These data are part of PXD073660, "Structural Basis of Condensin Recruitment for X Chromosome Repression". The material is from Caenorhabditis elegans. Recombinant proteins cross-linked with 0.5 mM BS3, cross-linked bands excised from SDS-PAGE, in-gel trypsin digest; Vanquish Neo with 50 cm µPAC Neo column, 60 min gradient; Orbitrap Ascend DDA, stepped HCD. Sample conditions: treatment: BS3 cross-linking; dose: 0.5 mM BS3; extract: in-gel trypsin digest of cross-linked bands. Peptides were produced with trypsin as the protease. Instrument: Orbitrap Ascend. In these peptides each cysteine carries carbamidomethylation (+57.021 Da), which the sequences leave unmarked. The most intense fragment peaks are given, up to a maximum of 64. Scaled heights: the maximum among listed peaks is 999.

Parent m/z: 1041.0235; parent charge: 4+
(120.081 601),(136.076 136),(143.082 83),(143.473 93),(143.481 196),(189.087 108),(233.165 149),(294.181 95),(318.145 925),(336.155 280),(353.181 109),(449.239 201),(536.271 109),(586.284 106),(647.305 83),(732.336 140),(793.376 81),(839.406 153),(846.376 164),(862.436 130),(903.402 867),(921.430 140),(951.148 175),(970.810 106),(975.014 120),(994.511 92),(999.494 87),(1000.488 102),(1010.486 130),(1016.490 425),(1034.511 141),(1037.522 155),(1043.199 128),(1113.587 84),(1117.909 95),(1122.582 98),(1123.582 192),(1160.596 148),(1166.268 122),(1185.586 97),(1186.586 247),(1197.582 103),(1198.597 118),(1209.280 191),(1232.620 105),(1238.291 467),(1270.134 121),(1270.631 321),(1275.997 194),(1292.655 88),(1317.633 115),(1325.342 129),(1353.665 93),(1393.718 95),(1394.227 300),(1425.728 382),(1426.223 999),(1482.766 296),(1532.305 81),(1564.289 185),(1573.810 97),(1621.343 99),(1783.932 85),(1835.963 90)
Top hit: STFLSEQQLYLPTLGIEN[Deamidated]KPHVAFEMGLLGNSGM[Oxidation]FFK (prob. 0.85)
Mods: deamidation on N18 and oxidation on M34
Calculated monoisotopic mass: 4160.0639 Da
Matched intensity: 71%
Source protein: Condensin complex subunit dpy-26 (dpy-26, G5EGE9)
Residues: 819-855
Assigned peaks: [(120.081, "immonium F"), (136.076, "immonium Y"), (189.087, "b2"), (294.181, "y2"), (318.145, "b3-H2O"), (336.155, "b3"), (449.239, "b4"), (536.271, "b5"), (647.305, "b6-H2O"), (732.336, "y6"), (793.376, "b7"), (839.406, "y8-CH4SO"), (846.376, "y7"), (903.402, "y8"), (921.430, "b8"), (951.148, "y26+++"), (999.494, "y18++"), (1016.490, "y9"), (1034.511, "b9"), (1043.199, "y28+++"), (1122.582, "b20-NH3++"), (1123.582, "y30+++"), (1166.268, "y31+++"), (1185.586, "y21++"), (1186.586, "y11"), (1197.582, "b10"), (1209.280, "y32+++"), (1238.291, "y33+++"), (1270.631, "y23++"), (1275.997, "y34+++"), (1292.655, "b11-H2O"), (1317.633, "y12"), (1426.223, "y26++"), (1482.766, "y27++"), (1564.289, "y28++"), (1621.343, "b29-NH3++")]